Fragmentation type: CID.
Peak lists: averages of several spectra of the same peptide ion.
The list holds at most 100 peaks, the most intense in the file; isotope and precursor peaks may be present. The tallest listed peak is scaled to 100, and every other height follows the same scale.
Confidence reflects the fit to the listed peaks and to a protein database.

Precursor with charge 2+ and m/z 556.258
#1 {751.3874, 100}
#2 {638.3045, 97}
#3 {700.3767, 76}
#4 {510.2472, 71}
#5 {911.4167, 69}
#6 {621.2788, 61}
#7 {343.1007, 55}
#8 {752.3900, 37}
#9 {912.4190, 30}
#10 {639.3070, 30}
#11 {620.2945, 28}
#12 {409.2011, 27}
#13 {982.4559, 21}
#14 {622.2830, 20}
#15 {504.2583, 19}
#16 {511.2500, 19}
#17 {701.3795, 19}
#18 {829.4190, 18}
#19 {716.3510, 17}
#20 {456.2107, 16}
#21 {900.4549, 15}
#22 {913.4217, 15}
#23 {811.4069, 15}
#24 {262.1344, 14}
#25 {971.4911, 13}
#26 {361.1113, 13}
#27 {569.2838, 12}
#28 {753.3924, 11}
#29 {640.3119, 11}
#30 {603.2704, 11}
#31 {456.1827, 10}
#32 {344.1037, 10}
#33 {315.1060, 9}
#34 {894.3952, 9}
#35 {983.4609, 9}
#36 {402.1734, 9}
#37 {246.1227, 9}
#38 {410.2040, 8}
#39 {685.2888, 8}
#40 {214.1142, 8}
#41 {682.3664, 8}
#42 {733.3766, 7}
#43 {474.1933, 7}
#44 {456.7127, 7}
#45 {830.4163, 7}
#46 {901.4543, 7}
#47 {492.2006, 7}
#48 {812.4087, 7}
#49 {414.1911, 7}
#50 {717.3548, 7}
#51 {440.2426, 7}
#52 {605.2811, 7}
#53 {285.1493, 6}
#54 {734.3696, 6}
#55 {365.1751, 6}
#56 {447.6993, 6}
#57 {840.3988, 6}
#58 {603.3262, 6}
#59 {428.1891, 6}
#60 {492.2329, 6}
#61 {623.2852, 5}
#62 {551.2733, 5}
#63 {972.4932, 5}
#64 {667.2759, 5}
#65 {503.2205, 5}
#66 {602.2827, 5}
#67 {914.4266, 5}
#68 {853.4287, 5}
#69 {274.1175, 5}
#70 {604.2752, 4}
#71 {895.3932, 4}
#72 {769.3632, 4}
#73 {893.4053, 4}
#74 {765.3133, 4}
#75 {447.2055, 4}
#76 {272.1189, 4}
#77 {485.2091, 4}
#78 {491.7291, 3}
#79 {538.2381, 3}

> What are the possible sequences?
EAC(+57.02)LQTFDK (near certain, 99%)

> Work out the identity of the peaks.
y_6 (751.39), y_5 (638.30), y_4 (510.25), y_7 (911.42), y_5-NH3 (621.28), b_3-H2O (343.10), y_6 13C (752.39), y_7 13C (912.42), y_5 13C (639.31), y_5-H2O (620.29), y_3 (409.20), y_8 (982.46), y_5-NH3 13C (622.28), y_4 13C (511.25), y_7++ (456.21), y_7 13C2 (913.42), y_2 (262.13), b_3 (361.11), y_6 13C2 (753.39), y_5 13C2 (640.31), b_4-H2O (456.18), b_3-H2O 13C (344.10), y_7-NH3 (894.40), y_8 13C (983.46), C(+57.02)LQ internal (402.17), C(+57.02)L-CO internal (246.12), y_3 13C (410.20), b_6-H2O (685.29), y_6-H2O (733.38), b_4 (474.19), y_7++ 13C (456.71), QTFD internal (492.20), y_6-H2O 13C (734.37), y_7-NH3++ (447.70), y_4-H2O (492.23), y_5-NH3 13C2 (623.29), C(+57.02)LQT internal (503.22), y_7 13C3 (914.43), C(+57.02)L internal (274.12), y_7-NH3 13C (895.39), y_7-H2O (893.41), y_7-H2O++ (447.21), y_8++ (491.73)

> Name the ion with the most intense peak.
m/z 751.3874 is due to y_6, that is, the last 6 residues (LQTFDK), charge 1+.